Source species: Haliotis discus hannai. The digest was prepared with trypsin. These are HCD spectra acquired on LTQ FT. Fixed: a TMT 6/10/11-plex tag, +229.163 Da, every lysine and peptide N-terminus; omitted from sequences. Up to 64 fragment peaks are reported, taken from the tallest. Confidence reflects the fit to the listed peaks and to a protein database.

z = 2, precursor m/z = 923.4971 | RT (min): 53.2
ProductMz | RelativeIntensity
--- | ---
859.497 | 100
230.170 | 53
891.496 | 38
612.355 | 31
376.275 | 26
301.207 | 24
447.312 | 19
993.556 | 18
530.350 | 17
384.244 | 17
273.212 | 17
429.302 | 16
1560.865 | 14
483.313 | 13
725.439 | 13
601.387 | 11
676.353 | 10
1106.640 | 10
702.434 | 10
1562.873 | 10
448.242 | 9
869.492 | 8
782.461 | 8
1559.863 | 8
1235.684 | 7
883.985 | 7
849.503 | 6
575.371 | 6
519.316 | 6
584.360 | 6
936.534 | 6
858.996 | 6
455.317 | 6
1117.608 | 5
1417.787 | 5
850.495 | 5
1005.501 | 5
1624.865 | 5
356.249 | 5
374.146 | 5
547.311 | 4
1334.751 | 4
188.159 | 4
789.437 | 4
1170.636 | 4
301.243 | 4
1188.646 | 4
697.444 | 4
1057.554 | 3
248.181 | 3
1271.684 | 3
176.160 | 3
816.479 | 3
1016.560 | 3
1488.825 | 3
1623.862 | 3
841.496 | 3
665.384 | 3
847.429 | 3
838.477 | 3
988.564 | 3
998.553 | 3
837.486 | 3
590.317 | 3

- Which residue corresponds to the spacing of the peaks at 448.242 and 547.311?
  Observed difference: 99.069. Matching residue: valine (V). Residue mass: 99.068.

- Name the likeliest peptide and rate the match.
  1. AM[+15.9949]VELGSFTAM[+15.9949]AK	0.99

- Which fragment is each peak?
  y1 376.275 | y2 447.312 | y4 665.384 | y8 1057.554 | y9 1170.636 | b1 301.207 | b2 448.242 | b3 547.311 | b4 676.353 | b5 789.437 | y2-18 429.302 | y3-64 530.350 | y4-64 601.387 | y5-64 702.434 | y6-64 849.503 | y7-64 936.534 | y8-64 993.556 | y9-64 1106.640 | y10-64 1235.684 | y11-64 1334.751 | b2-64 384.244 | b3-64 483.313 | b4-64 612.355 | b5-64 725.439 | b6-64 782.461 | b7-64 869.492 | b8-64 1016.560 | b9-64 1117.608 | b10-64 1188.646 | a1 273.212 | a3 519.316 | precursor-64^2 891.496 | intact tag 230.170

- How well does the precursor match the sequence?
  That is an error of +0.8 ppm, since the calculated m/z is 923.4964.

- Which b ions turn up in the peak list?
  b1, b2, b3, b4 and b5.

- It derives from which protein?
  Hemocyanin type 1 (A0A7R6RYX0), residues 3361 to 3373.